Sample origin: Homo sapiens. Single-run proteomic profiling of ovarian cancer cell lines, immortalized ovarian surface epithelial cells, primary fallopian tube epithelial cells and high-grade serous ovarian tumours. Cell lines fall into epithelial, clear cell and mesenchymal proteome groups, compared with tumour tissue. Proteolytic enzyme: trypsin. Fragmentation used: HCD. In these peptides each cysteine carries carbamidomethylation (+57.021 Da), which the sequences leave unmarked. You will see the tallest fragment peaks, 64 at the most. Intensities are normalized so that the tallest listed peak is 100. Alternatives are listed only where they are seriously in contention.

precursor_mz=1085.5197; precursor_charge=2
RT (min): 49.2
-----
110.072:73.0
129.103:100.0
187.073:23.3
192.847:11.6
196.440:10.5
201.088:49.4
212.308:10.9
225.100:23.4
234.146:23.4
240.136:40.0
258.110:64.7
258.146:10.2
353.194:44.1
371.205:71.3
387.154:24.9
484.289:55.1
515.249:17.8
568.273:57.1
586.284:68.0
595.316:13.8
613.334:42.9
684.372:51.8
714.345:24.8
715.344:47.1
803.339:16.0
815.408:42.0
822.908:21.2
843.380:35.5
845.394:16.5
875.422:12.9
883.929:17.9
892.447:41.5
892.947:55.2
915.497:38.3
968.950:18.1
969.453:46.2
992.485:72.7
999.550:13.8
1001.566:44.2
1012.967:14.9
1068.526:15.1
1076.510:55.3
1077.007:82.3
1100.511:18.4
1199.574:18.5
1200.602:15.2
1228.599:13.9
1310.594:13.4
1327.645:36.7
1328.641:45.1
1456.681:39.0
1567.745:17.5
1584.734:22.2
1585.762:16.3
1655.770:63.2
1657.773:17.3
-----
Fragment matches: 234.15 y2 +SK, 371.21 y3 +H, 484.29 y4 +L, 613.33 y5 +E, 684.37 y6 +A, 815.41 y7 +M, 1199.57 y10 +QQQ, 1327.65 y11 +Q, 1456.68 y12 +E, 1584.73 y13 +Q, 1655.77 y14 +A, 892.45 y15 2+ +K, 992.49 y17 2+ +AE, 187.07 b2 +AD, 258.11 b3 +A, 387.15 b4 +E, 515.25 b5 +K, 586.28 b6 +A, 714.35 b7 +Q, 843.38 b8 +E, 968.95 b17 2+, 129.10 y1-H2O, 353.19 y3-H2O, 595.32 y5-H2O, 1567.75 y13-NH3, 883.93 y15-NH3 2+, 568.27 b6-H2O, 1076.51 precursor-H2O 2+, 1077.01 precursor-NH3 2+, 201.09 internal AE, 225.10 internal HS, 240.14 internal EK-H2O, 258.15 internal EK, 110.07 Imm-H, 892.95 y15 2+ isotope, 1328.64 y11 isotope
Candidate: ADAEKAQEQQQQMAELHSK (firm, 99%)
Calculated mass: 2169.0120 Da
Backbone bonds with an ion: 14 of 18
From protein: Ribosome-binding protein 1 (RRBP1, Q9P2E9)
Position in protein: 903-921
Protein's organism: Homo sapiens